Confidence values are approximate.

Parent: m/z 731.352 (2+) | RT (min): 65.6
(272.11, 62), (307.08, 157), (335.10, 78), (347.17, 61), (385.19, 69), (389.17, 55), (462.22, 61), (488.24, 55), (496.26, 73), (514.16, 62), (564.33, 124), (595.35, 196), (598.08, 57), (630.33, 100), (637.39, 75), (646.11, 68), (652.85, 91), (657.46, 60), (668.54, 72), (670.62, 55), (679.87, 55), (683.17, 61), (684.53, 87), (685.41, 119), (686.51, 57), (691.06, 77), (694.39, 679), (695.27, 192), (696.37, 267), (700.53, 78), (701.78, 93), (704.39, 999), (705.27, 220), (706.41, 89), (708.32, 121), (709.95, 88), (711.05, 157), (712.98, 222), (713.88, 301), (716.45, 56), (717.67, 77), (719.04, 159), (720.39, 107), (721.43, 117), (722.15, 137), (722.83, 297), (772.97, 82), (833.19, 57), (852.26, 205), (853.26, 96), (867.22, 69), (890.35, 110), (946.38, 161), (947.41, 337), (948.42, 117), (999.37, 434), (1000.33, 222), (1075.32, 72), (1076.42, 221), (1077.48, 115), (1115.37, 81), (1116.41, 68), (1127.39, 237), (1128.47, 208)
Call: (+57.02)-NYKFDFQDSIK
ID confidence: good
Modifications: carbamidomethylation on the N-terminus; Backbone bonds with an ion: 5 of 10; Order not fixed by the main ion series: N1-Y2, D5-Q7, S9-K11
Matched peaks:
y3 347.17
y4 462.22
y7 852.26
y8 999.37
y9 1127.39
y9^2 564.33
b2 335.10
b8 1115.37
b5-17 708.32
a2 307.08
prec-18^2 722.15
y7 iso1 853.26
b8 iso1 1116.41
y9 iso1 1128.47

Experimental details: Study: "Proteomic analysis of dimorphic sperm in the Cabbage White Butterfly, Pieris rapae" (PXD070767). Material from Pieris rapae rapae was analysed. Experimental condition: health: wild-caught adult male. The digestion used trypsin. The peptide ions were fragmented by CID; the mass spectrometer was Orbitrap Fusion Lumos. MS2 resolution: low (0.5 m/z tolerance).